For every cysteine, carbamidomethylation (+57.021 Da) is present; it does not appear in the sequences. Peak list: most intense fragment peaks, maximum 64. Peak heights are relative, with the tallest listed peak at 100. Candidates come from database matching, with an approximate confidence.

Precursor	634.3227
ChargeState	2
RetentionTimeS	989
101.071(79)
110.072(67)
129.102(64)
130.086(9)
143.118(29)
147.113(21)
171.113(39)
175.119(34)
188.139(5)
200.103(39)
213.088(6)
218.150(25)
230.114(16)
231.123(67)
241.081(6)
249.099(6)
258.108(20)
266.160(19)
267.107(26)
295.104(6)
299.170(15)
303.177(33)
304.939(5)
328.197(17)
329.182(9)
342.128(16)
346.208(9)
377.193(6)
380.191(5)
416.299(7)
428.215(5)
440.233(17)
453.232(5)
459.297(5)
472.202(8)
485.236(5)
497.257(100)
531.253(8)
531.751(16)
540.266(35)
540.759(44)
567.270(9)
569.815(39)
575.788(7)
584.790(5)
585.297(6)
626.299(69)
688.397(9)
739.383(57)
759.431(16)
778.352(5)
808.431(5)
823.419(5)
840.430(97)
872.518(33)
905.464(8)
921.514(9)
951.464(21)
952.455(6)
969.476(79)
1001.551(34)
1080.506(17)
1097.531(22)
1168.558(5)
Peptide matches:
- VAQETLEGHQR (prob. 99%)
Modified residues: none; Chemical formula: C52H86N18O19; Monoisotopic mass: 1266.6317 Da; Protein match: Band 7 domain-containing protein (DPMN_150656, A0A9D4FI36); Position in protein: 100-110; Measured neutral mass: 1266.631 Da
Assignments:
imm. Q: 101.07
imm. H: 110.07
a2: 143.12
b2: 171.11
y1: 175.12
internal AQ: 200.10
internal QE-CO: 230.11
internal QE: 258.11
b3: 299.17
y2: 303.18
b4: 428.22
y3: 440.23
y8 2+: 485.24
y4: 497.26
y9-H2O 2+: 540.27
y9-NH3 2+: 540.76
y10-H2O 2+: 575.79
y10 2+: 584.79
y10 2+ isotope: 585.30
y5: 626.30
y6: 739.38
y7: 840.43
y8-H2O: 951.46
y8-NH3: 952.46
y8: 969.48
y9-NH3: 1080.51
y9: 1097.53
y10: 1168.56
Likely co-fragmented peptide: KHELATQIQAK [z=2] - y1 147.11, y2 218.15, b2 266.16, y3 346.21, y6 688.40, y7 759.43, b7 808.43, y8 872.52, b8 921.51

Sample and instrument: The analysed material came from Dreissena polymorpha. The peptides result from digestion with trypsin. Acquisition was done on Q Exactive.